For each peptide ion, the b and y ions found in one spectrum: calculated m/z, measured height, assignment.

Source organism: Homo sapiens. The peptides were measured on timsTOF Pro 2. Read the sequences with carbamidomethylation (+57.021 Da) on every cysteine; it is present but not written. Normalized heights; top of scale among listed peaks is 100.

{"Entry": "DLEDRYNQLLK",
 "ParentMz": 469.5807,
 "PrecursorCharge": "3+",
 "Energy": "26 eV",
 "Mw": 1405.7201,
 "MZ": [260.197, 358.161, 467.777, 501.340, 525.291, 589.812, 615.382, 646.354, 906.395],
 "h": [65.8, 30.4, 42.1, 45.3, 36.5, 100.0, 19.9, 13.7, 19.3],
 "ion": ["y2", "b3", "y7++", "y4", "y8++", "y9++", "y5", "y10++", "b7"]}

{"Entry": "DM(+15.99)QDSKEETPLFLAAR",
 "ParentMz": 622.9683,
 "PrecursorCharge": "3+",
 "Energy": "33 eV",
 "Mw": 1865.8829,
 "MZ": [246.156, 317.193, 361.145, 394.245, 430.277, 490.187, 506.155, 577.346, 589.238, 593.187, 645.780, 690.430, 721.282, 738.888, 787.482, 850.325, 888.530, 979.367, 1017.573, 1080.415, 1146.615],
 "h": [46.0, 26.8, 29.8, 37.5, 91.3, 61.0, 38.5, 100.0, 31.2, 31.0, 43.8, 90.8, 22.5, 39.3, 65.2, 38.3, 32.3, 24.3, 17.0, 41.7, 11.2],
 "ion": ["y2", "y3", "b6++", "y7++", "y4", "b8++", "b4", "y5", "b10++", "b5", "b11++", "y6", "b6", "y13++", "y7", "b7", "y8", "b8", "y9", "b9", "y10"]}

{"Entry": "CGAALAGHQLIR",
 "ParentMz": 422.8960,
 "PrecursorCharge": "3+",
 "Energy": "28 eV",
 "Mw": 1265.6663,
 "MZ": [288.203, 289.096, 333.706, 362.217, 397.735, 401.287, 454.277, 473.218, 489.796, 525.314, 529.346, 553.825, 601.276, 666.405, 723.426, 738.335, 794.463, 907.547, 978.584],
 "h": [36.9, 32.2, 64.6, 40.7, 100.0, 32.9, 53.0, 30.4, 42.2, 40.5, 38.9, 37.4, 6.0, 42.7, 79.2, 19.8, 54.2, 14.6, 22.6],
 "ion": ["y2", "b3", "y5++", "y6++", "y7++", "y3", "y8++", "b5", "y9++", "y10++", "y4", "y11++", "b7", "y5", "y6", "b8", "y7", "y8", "y9"]}